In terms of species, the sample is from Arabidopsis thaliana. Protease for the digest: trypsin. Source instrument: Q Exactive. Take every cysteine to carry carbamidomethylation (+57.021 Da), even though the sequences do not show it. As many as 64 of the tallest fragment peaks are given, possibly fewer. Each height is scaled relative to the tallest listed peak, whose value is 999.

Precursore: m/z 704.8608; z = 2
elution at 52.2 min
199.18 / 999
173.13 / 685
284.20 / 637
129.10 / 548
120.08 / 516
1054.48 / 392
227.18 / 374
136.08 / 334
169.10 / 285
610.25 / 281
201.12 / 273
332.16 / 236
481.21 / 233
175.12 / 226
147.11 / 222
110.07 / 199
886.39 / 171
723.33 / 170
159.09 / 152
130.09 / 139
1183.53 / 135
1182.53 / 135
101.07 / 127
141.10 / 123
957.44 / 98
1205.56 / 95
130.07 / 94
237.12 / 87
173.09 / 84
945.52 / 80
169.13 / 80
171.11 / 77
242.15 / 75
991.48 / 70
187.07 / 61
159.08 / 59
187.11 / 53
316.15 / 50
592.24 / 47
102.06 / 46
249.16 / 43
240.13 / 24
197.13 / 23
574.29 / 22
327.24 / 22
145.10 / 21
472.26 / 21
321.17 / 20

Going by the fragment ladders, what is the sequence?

Precursor neutral mass is 1407.707 Da (m/z 704.8608, charge state 2+).

y series, reading in from the C-terminus, initial value water plus a proton (19.018):
y1 147.11: +128.09 = K
y3 321.17: +174.06 = a gap consistent with S + S
y4 481.21: +160.04 = C(+57.02)
y5 610.25: +129.04 = E
y6 723.33: +113.08 = L/I
y7 886.39: +163.06 = Y
y8 957.44: +71.05 = A
y9 1054.48: +97.04 = P
y(n) 1182.53: +128.05 = possibly Q, or A + G (order not shown)
Taking the last y ion from MH+ leaves 226.18 = a gap consistent with L/I + L/I

b series from the N-terminal end, starting value H+ (1.007):
b2 227.18: +226.17 = a gap consistent with L/I + L/I
b3 284.20: +57.02 = G

Across the two ladders, b 284.20 to the complement of y 1054.48: 71.04 = A

Partial sequence: [gap 226.17]GAPAYLEC[gap 174.06]K. I and L are not distinguished.

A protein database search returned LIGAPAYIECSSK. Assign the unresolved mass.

226.17 Da is LI, whose residues add up to 226.168.
174.06 Da is SS, whose residues add up to 174.064.
The peptide's calculated mass is 1407.707 Da.

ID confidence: very strong, 99%
Annotated peaks:
147.11: y1 +K
321.17: y3 +SS
481.21: y4 +C
610.25: y5 +E
723.33: y6 +I
886.39: y7 +Y
957.44: y8 +A
1054.48: y9 +P
1182.53: y11 +GA
227.18: b2 +LI
284.20: b3 +G
129.10: y1-H2O
130.09: y1-NH3
592.24: y5-H2O
199.18: a2
141.10: int(AP-CO)
169.10: int(AP)
171.11: int(IG)
240.13: int(APA)
242.15: int(IGA)
332.16: int(PAY)
102.06: Imm-E
136.08: Imm-Y
1183.53: y11 M+1